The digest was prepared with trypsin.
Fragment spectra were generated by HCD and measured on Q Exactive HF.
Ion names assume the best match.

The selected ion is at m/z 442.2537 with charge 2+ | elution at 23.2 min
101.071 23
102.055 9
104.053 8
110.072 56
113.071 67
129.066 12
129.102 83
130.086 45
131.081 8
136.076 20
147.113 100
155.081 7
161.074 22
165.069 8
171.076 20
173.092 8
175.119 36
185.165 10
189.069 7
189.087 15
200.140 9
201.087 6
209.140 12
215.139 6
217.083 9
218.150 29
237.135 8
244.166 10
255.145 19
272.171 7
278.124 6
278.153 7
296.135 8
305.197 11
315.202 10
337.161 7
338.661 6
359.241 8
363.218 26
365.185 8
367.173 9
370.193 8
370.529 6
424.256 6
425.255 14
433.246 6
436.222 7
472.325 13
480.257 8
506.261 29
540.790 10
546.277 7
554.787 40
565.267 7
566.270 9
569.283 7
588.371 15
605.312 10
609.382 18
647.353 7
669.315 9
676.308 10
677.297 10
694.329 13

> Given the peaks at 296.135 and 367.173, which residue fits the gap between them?
It works out to 71.038, which fits alanine (A) (residue mass 71.037).

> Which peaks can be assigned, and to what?
ion	m/z
y1	147.113
y6	588.371
y7^2+	363.218
b3	296.135
b4	367.173
b5	480.257
y1-18	129.102
y1-17	130.086
b3-18	278.124
a2	131.081
precursor-18^2+	433.246
imm H	110.072

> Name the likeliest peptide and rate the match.
SAHAIGTVK - very high

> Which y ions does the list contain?
y1, y6 and y7.